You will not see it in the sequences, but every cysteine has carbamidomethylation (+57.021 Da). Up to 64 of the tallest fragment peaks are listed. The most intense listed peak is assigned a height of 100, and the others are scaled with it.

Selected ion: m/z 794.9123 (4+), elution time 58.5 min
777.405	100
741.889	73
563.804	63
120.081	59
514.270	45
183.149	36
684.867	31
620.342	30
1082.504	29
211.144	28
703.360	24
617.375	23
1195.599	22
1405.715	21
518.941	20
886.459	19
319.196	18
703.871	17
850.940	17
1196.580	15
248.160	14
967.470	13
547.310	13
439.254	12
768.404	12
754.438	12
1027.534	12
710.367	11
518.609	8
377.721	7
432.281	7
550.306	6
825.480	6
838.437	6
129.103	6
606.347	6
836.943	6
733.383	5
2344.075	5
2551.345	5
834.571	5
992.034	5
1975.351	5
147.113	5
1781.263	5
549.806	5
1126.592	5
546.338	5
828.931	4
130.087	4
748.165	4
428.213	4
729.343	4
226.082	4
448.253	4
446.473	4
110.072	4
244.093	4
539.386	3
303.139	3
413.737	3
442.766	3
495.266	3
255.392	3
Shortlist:
  (carb)-LIYLAHASDVLENAFAPLLDEQYDLATK (confident)
Calculated monoisotopic mass: 3175.6077 Da; Bond coverage: 21 of 27; Observed mass: 3175.620 Da
Fragment assignments: 147.113 y(1) +K | 248.160 y(2) +T | 319.196 y(3) +A | 432.281 y(4) +L | 547.310 y(5) +D | 710.367 y(6) +Y | 838.437 y(7) +Q | 967.470 y(8) +E | 1082.504 y(9) +D | 1195.599 y(10) +L | 1405.715 y(12) +PL | 703.360 y(12)^2+ | 546.338 b(4) | 617.375 b(5) +A | 754.438 b(6) +H | 377.721 b(6)^2+ | 1027.534 b(9) +ASD | 514.270 b(9)^2+ | 1126.592 b(10) +V | 563.804 b(10)^2+ | 620.342 b(11)^2+ +L | 684.867 b(12)^2+ +E | 741.889 b(13)^2+ +N | 777.405 b(14)^2+ +A | 850.940 b(15)^2+ +F | 886.459 b(16)^2+ +A | 130.087 y(1)-NH3 | 733.383 b(13)-NH3^2+ | 768.404 b(14)-H2O^2+ | 129.103 a(1) | 183.149 int(PL-CO) | 211.144 int(PL) | 226.082 int(EN-H2O) | 244.093 int(EN) | 428.213 int(LENA) | 110.072 imm. H | 120.081 imm. F

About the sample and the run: The sample comes from Homo sapiens. How were the ions fragmented? By HCD.